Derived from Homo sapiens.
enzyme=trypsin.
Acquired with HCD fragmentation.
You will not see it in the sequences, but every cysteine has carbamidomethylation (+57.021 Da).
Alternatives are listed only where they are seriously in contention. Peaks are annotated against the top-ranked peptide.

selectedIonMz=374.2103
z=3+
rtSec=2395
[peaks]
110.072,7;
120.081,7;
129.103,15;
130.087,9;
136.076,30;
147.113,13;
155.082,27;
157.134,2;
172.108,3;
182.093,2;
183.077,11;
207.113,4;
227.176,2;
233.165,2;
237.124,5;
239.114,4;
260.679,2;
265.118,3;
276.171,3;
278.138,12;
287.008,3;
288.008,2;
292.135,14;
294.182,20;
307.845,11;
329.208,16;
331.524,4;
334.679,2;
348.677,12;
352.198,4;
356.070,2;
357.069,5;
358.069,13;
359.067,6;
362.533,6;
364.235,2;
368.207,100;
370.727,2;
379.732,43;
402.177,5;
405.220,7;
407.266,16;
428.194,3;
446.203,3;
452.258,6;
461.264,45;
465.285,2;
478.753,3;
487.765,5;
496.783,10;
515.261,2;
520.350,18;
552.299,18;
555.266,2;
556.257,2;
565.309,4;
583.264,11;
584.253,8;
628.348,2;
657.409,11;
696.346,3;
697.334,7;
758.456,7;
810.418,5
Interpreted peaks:
368.207: parent-18^3
461.264: y7^2
379.732: y6^2
136.076: Imm-Y
294.182: y2
520.350: y4
407.266: y3
329.208: y5^2
129.103: y1-18
292.135: b5-18^2
147.113: y1
348.677: b6-18^2
657.409: y5
183.077: b2-17
583.264: b5-18
307.845: y7^3
496.783: y8^2
130.087: y1-17
584.253: b5-17
697.334: b6-17
405.220: b7-18^2
110.072: Imm-H
758.456: y6
120.081: Imm-F
452.258: y7-18^2
810.418: b7-17
237.124: int(YT-28)
402.177: int(YTH)
239.114: int(TH)
352.198: int(THI)
331.524: y8^3
265.118: int(YT)
276.171: y2-18
696.346: b6-18
478.753: b8-18^2
446.203: b4-18
172.108: a2
370.727: y6-18^2
182.093: b2-18
515.261: int(YTHI)
227.176: int(II)
465.285: int(THII)
364.235: int(HII)
260.679: y4^2
Candidate sequences:
- QAYTHIIFK 99%
Modified residues: none; Chemical formula: C54H81N13O13; Explained intensity: 81%; Backbone bonds with an ion: 8 of 8; Source protein: Endosome/lysosome-associated apoptosis and autophagy regulator family member 2 (ELAPOR2, A8MWY0); Order taken from the database: none